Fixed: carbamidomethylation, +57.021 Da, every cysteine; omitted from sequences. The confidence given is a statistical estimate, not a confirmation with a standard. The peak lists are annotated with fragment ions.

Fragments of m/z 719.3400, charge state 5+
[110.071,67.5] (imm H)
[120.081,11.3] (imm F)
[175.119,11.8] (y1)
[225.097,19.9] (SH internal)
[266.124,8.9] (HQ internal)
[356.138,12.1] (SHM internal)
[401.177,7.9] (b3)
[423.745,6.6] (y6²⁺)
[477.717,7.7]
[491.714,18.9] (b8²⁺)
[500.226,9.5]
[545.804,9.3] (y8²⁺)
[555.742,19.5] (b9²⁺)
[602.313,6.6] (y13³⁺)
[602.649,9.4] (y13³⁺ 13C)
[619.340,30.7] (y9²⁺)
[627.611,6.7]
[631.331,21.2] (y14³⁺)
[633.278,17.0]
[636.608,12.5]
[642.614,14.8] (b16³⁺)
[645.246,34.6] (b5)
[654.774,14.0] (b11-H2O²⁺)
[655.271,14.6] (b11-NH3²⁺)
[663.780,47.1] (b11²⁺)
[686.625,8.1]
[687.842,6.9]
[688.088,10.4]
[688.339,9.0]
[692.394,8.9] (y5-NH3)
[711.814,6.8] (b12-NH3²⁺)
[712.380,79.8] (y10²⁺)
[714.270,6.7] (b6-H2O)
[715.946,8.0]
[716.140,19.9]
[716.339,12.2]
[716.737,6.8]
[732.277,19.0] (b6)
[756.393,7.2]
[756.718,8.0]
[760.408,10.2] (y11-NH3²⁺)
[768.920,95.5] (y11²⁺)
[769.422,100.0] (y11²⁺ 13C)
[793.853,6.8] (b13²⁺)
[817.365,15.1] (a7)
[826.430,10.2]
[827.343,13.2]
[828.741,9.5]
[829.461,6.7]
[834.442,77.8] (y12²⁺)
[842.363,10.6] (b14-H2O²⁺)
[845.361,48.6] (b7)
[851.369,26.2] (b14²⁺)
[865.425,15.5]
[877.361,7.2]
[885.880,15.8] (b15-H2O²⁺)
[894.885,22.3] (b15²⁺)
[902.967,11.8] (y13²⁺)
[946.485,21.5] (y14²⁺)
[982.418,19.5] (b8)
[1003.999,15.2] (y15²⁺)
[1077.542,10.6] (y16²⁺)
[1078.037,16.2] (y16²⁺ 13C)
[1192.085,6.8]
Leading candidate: ERDEDSLHQTDLFDSHMLWFLMHHLRQR
Confidence in the match: high, 99%
Modified residues: none | Error: -7.0 ppm | Bonds covered: 18 of 27 | Protein: DDB1- and CUL4-associated factor 8 (DCAF8, Q5TAQ9) | Position in protein: 528-555 | Protein's organism: Homo sapiens | Residues whose order the peaks leave open: E1-D3, E4-D5, T10-D11, L21-M22, H23-Q27

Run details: The sample was taken from Homo sapiens. Proteins were cut into peptides with trypsin. Fragmented by HCD.